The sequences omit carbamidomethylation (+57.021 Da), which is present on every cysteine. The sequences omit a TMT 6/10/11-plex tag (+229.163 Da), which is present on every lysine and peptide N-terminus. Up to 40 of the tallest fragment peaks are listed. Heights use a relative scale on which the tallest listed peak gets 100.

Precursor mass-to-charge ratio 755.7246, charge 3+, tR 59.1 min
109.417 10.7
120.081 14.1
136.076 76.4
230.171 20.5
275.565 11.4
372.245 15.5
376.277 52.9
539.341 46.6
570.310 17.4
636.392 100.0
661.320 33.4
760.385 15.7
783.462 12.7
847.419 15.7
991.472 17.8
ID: AAECVSSGYSGALFPYK
Certainty: very strong
PTMs: only the fixed ones; Elemental formula: C97[13C]8H159N21[15N]2O30S; Matched intensity: 91%; Backbone bonds with an ion: 9 of 16; From protein: Dehydrogenase/reductase SDR family member 11 (dhrs11b.2, F1QDB3); Location: 47-63; Protein's organism: Danio rerio; Specificity: one end was not made by the enzyme; Order taken from the database: A1-A2, E3-C4, S7-G8, Y9-L13
Labelled peaks:
109.417 10.7 ?
120.081 14.1 Imm-F
136.076 76.4 Imm-Y
230.171 20.5 cleaved tag
275.565 11.4 ?
372.245 15.5 b2
376.277 52.9 y1
539.341 46.6 y2
570.310 17.4 ?
636.392 100.0 y3
661.320 33.4 b4
760.385 15.7 b5
783.462 12.7 y4
847.419 15.7 b6
991.472 17.8 b8

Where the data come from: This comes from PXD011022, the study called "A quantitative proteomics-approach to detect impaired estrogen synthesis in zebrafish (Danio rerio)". The sample was sourced from Danio rerio. The sample: material: liver; time: 21 days exposure. Protease for the digest: trypsin. The measurements were made on Q Exactive.